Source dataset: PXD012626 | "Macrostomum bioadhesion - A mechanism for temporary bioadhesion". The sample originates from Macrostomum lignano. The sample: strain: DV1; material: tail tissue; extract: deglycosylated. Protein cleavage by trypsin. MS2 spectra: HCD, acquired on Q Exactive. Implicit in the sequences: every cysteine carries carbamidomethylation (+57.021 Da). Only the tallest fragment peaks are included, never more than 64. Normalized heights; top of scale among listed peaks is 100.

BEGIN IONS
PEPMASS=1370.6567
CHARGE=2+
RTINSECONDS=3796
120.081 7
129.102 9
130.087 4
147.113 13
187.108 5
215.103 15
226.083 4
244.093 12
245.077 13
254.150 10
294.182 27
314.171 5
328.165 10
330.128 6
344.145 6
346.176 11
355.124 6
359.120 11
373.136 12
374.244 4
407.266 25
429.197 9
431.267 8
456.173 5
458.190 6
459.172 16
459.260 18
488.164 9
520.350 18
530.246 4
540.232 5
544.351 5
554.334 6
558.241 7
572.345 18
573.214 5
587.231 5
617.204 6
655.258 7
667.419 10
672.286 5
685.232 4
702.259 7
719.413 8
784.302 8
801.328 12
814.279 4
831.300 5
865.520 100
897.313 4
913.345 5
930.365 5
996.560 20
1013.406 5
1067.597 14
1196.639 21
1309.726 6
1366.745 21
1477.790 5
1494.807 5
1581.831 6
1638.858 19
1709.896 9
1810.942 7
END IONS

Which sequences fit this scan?
#1 VDVDENEETAGSQGIEAMPTFLLFK, 99%

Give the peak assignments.
120.081 -> imm F | 129.102 -> y1-H2O | 130.087 -> y1-NH3 | 147.113 -> y1 | 187.108 -> a2 | 215.103 -> b2 | 226.083 -> internal EN-H2O | 244.093 -> internal EN | 245.077 -> internal DE | 294.182 -> y2 | 314.171 -> b3 | 328.165 -> internal PTF-H2O | 330.128 -> internal DVD | 344.145 -> internal VDE | 346.176 -> internal PTF | 355.124 -> internal ENE-H2O | 359.120 -> internal DEN | 373.136 -> internal ENE | 374.244 -> internal FLL | 407.266 -> y3 | 429.197 -> b4 | 458.190 -> internal VDEN | 459.172 -> internal DVDE | 459.260 -> internal PTFL | 488.164 -> internal DENE | 520.350 -> y4 | 530.246 -> a5 | 540.232 -> b5-H2O | 558.241 -> b5 | 572.345 -> internal PTFLL | 655.258 -> b6-NH3 | 667.419 -> y5 | 672.286 -> b6 | 719.413 -> internal PTFLLF | 784.302 -> b7-NH3 | 801.328 -> b7 | 865.520 -> y7 | 913.345 -> b8-NH3 | 930.365 -> b8 | 996.560 -> y8 | 1013.406 -> b9-H2O | 1067.597 -> y9 | 1196.639 -> y10 | 1309.726 -> y11 | 1366.745 -> y12 | 1477.790 -> y13-NH3 | 1494.807 -> y13 | 1581.831 -> y14 | 1638.858 -> y15 | 1709.896 -> y16 | 1810.942 -> y17